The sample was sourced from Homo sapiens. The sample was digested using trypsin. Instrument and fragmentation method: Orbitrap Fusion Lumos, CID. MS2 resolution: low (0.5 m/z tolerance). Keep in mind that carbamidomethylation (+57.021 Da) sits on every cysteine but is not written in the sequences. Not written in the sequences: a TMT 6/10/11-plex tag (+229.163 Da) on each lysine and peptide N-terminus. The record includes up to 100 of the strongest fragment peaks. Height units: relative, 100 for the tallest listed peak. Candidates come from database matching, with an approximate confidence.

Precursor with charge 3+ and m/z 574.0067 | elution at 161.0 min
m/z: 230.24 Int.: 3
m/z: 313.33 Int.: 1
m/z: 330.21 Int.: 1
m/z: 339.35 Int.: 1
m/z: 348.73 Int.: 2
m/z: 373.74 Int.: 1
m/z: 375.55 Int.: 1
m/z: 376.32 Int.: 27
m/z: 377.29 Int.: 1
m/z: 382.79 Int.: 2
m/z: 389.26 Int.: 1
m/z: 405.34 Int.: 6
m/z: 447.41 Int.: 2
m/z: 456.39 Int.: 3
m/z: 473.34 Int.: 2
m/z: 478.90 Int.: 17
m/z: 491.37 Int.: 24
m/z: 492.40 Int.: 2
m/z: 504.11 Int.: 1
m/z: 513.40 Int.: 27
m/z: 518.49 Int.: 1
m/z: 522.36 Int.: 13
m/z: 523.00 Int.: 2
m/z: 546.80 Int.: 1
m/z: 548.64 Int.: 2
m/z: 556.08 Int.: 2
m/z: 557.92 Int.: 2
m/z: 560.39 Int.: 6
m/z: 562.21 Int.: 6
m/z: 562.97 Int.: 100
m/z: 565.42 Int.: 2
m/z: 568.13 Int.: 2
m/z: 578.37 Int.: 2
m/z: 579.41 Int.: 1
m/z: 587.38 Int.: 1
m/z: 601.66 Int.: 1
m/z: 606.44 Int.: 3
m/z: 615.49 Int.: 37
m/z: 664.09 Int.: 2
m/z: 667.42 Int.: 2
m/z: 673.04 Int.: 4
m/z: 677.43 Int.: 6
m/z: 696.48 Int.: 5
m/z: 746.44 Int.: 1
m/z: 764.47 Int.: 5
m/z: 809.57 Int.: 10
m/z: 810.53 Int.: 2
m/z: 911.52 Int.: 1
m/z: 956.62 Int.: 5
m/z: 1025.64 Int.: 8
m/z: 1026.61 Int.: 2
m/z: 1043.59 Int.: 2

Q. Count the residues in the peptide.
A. Number of residues: 12.

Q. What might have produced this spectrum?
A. PGQLALFSVSDK [very strong]

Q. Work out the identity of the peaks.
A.
376.32	y1
377.29	y1 M+1
405.34	b6^2
447.41	y6-H2O^2
456.39	y6^2
473.34	y2-H2O
478.90	b7^2
491.37	y2
492.40	y2 M+1
522.36	b8^2
560.39	y3-H2O
562.97	b9-H2O^2
568.13	precursor-H2O^3
578.37	y3
606.44	b10-H2O^2
615.49	b10^2
673.04	b11^2
677.43	y4
696.48	b5
764.47	y5
809.57	b6
810.53	b6 M+1
911.52	y6
956.62	b7
1025.64	b8-H2O

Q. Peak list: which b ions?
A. b5, b6, b7, b8, b10 and b11.

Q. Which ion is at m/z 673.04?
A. m/z: 673.04 | Ion: b11^2 | Description: the first 11 residues (PGQLALFSVSD), charge 2+